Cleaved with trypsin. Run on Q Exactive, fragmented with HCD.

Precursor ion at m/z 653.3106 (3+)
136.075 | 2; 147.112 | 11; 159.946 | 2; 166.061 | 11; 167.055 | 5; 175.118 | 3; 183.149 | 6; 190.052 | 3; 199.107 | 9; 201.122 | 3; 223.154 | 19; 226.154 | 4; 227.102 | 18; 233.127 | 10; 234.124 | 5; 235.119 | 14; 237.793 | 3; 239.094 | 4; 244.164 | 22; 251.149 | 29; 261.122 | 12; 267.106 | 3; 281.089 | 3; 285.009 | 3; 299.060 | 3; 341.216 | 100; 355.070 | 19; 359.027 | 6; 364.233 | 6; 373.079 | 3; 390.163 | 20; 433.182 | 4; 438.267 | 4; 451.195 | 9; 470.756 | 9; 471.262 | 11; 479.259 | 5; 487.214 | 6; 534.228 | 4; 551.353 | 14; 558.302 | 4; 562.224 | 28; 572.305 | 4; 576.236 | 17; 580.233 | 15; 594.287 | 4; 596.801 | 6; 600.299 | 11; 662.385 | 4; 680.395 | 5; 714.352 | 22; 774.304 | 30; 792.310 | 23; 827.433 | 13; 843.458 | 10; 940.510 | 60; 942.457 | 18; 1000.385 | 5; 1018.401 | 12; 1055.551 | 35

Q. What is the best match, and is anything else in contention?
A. ESPHEPDPEPYEPIPPK
Confidence: confident, 99%

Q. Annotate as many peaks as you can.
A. 341.216 is y3 | 940.510 is y8 | 774.304 is b7-H2O | 562.224 is b5-H2O | 792.310 is b7 | 244.164 is y2 | 390.163 is EPY internal | 227.102 is EP internal | 576.236 is PHEPD internal | 580.233 is b5 | 551.353 is y5 | 235.119 is PH internal | 261.122 is PY internal | 1018.401 is b9 | 471.262 is y8++ M+1 | 147.112 is y1 | 600.299 is PYEPI internal | 233.127 is PY-CO internal | 843.458 is y7 | 470.756 is y8++ | 199.107 is EP-CO internal | 451.195 is b4 | 487.214 is PEPY internal | 680.395 is y6 | 1000.385 is b9-H2O | 226.154 is y2-H2O | 433.182 is b4-H2O | 662.385 is y6-H2O | 267.106 is HE internal | 136.075 is imm(Y)

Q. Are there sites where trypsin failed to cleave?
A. No.

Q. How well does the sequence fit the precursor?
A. Computed m/z 653.3108, giving -0.3 ppm error.